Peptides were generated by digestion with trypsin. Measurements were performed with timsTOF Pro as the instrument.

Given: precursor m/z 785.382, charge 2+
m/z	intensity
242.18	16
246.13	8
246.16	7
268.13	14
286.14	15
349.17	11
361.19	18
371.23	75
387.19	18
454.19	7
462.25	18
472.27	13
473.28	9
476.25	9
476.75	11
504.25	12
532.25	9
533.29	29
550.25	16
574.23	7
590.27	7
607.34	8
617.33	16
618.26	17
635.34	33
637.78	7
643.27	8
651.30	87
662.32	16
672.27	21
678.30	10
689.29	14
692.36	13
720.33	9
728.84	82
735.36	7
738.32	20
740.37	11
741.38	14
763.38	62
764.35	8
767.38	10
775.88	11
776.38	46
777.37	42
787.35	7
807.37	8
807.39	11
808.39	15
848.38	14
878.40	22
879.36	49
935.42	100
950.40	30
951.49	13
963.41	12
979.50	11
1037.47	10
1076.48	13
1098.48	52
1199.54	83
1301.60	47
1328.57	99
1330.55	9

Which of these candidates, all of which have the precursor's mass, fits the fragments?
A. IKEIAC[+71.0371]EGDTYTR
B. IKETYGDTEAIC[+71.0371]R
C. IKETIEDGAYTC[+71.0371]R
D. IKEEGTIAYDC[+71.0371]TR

Option B.

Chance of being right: 99%
Labelled peaks:
- y2, 349.17
- y3, 462.25
- y4, 533.29
- y5, 662.32
- y6, 763.38
- y7, 878.40
- y8, 935.42
- y9, 1098.48
- y10, 1199.54
- y11, 1328.57
- y12(2+), 728.84
- b2, 242.18
- b3, 371.23
- b4, 472.27
- b5, 635.34
- b6, 692.36
- b7, 807.39
- b9, 1037.47
- y12-NH3(2+), 720.33
- b5-H2O, 617.33
- a5, 607.34
- p-H2O(2+), 776.38